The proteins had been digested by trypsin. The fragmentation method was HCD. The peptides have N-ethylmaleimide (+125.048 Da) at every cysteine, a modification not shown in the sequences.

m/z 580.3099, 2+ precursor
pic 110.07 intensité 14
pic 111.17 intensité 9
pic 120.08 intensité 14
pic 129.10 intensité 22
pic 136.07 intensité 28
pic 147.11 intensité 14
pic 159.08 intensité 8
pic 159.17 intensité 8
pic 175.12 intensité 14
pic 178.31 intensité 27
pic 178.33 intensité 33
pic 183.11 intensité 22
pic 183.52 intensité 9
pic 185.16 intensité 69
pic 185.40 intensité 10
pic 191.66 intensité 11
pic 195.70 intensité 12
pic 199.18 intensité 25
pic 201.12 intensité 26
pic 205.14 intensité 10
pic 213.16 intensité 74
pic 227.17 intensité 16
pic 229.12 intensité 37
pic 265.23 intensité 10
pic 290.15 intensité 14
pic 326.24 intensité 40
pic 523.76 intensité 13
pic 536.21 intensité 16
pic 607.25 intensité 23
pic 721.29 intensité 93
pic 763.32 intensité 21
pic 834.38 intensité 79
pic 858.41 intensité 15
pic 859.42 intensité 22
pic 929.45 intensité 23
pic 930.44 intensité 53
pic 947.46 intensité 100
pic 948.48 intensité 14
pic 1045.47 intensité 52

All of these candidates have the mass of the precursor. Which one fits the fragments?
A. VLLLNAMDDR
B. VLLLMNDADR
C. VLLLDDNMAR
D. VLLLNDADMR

Final answer: A, VLLLNAMDDR.

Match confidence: very strong
Labelled peaks: 175.12 = y1; 185.16 = a2; 199.18 = LL-CO internal; 213.16 = b2; 227.17 = LL internal; 290.15 = y2; 326.24 = b3; 536.21 = y4; 607.25 = y5; 721.29 = y6; 834.38 = y7; 929.45 = y8-H2O; 930.44 = y8-NH3; 947.46 = y8